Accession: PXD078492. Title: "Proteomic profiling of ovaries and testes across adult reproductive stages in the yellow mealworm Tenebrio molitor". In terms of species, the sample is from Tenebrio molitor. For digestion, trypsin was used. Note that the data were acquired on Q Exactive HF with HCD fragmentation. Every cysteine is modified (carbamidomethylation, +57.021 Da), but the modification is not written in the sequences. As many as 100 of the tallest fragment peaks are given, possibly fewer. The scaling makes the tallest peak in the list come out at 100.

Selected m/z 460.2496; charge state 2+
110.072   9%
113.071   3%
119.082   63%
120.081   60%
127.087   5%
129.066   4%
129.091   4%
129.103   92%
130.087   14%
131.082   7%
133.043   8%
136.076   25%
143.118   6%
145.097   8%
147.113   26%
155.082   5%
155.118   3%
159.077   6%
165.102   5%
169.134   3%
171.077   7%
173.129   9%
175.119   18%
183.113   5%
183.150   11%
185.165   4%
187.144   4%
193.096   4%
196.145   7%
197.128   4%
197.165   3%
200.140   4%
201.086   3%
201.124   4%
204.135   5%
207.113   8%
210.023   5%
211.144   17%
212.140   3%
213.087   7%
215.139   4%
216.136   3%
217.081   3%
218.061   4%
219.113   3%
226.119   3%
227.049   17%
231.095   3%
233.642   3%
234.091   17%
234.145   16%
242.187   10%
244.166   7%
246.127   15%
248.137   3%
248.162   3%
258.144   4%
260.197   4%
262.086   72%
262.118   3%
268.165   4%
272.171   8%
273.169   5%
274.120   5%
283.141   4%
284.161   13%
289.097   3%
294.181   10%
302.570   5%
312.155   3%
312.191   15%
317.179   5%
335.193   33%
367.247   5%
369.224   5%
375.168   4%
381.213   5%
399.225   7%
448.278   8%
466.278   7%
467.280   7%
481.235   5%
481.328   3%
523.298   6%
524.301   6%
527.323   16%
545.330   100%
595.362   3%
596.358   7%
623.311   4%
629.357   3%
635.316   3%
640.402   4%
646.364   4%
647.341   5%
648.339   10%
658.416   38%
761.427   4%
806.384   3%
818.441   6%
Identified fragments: 545.33 (y_5) | 129.10 (y_1-H2O) | 262.09 (b_2) | 658.42 (y_6) | 335.19 (y_3) | 147.11 (y_1) | 234.09 (a_2) | 234.15 (y_2) | 527.32 (y_5-H2O) | 312.19 (int(PLT)) | 130.09 (y_1-NH3) | 294.18 (int(PLT-H2O)) | 448.28 (y_4) | 133.04 (C(cam) immonium) | 399.23 (int(PLTS)) | 818.44 (y_7) | 273.17 (y_5^2) | 317.18 (y_3-H2O) | 640.40 (y_6-H2O) | 375.17 (b_3) | 216.14 (y_2-H2O)
Likeliest peptide: TCIPLTSK 99%
Modified residues: only the fixed ones | Theoretical neutral mass: 918.4845 Da | Mass error: +0.2 ppm | Cleavages seen: 7 of 7 | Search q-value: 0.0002 | Observed mass: 918.485 Da | Order not fixed by the main ion series: none